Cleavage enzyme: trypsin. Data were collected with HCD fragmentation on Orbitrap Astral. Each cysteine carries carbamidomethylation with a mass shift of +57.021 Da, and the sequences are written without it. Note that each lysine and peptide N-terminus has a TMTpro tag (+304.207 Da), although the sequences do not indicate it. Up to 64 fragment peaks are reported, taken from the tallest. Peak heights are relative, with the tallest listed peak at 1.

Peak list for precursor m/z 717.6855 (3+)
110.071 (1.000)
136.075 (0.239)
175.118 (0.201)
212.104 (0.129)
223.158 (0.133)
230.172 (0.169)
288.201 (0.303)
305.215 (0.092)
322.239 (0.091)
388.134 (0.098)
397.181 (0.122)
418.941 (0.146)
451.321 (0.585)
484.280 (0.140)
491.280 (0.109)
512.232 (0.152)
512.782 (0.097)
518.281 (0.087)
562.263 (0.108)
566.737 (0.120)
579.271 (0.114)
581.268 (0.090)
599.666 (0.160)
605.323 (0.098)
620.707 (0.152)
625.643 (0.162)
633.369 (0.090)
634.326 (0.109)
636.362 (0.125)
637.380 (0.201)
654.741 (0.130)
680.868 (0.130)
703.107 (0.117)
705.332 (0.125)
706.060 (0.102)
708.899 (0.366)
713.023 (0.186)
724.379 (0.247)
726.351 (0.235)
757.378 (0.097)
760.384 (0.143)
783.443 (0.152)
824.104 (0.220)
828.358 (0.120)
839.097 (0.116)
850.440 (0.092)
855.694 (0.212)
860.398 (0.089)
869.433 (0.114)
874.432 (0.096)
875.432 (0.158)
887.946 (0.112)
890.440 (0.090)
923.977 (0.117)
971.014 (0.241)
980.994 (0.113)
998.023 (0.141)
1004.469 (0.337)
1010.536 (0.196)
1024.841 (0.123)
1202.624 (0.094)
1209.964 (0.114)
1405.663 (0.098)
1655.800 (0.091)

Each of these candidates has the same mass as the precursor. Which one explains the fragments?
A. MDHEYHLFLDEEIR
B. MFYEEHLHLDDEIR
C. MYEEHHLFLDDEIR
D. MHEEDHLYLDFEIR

MFYEEHLHLDDEIR, listed as B.

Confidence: 99%
Fragment assignments: y1 175.118, y2 288.201, y6 760.384, y8 1010.536, y11 1405.663, b4 875.432, b5 1004.469, b6-H2O++ 562.263, imm. H 110.071, imm. Y 136.075, whole tag 305.215